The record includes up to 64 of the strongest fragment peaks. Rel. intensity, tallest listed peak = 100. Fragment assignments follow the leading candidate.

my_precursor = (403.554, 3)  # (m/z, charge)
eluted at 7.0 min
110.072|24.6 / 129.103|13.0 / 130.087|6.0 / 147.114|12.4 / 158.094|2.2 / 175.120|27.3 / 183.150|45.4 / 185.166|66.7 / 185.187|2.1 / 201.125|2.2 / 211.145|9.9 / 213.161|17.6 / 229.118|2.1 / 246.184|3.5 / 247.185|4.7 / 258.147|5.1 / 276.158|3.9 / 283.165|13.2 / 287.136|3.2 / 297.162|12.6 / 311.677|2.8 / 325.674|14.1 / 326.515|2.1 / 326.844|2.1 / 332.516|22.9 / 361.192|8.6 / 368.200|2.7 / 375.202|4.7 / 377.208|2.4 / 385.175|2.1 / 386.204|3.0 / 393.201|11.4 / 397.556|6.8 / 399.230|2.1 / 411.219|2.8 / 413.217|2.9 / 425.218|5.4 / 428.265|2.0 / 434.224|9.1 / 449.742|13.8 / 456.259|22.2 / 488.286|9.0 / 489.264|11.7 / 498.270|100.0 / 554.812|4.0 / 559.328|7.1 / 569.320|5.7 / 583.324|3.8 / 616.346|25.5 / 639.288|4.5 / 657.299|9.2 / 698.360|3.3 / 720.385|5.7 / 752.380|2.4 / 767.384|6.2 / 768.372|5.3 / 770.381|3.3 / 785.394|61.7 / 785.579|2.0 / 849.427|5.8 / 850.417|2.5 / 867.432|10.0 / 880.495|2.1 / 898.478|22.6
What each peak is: 110.072 [immonium H] | 158.094 [y1-NH3] | 175.120 [y1] | 287.136 [y2-NH3] | 297.162 [b5²⁺] | 325.674 [b6²⁺] | 361.192 [b7²⁺] | 368.200 [y7-H2O²⁺] | 375.202 [y3] | 377.208 [y7²⁺] | 397.556 [precursor-H2O³⁺] | 399.230 [b3] | 428.265 [a4] | 456.259 [b4] | 488.286 [y4] | 559.328 [y5] | 616.346 [y6]
Likeliest peptide: REIGHGALAER
Probability: 0.90
PTMs: none
Matched intensity: 24%
Backbone bonds with an ion: 7 of 10
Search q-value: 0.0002
From protein: Polyribonucleotide nucleotidyltransferase (pnp, A0A8S0WH99)
Taxon: Acididesulfobacillus acetoxydans
Observed mass: 1207.640 Da
Order not shown by the fragments: R1-I3, A9-E10
Apparently also in the isolation window: VLPISERHEK (3+, m/z 403.23): 147.114 [y1] | 213.161 [b2] | 276.158 [y2] | 413.217 [y3] | 569.320 [y4] | 698.360 [y5] | 785.394 [y6] | 898.478 [y7]

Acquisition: Species: Acididesulfobacillus acetoxydans. Experimental condition: strain: DSM 29876; material: cells; medium: anoxic basal medium with glycerol and yeast extract; time: mid-exponential phase; treatment: sulfate as electron acceptor (20 mM sulfate). Protease used: trypsin. Fragment spectra were generated by HCD and measured on Orbitrap Exploris 480.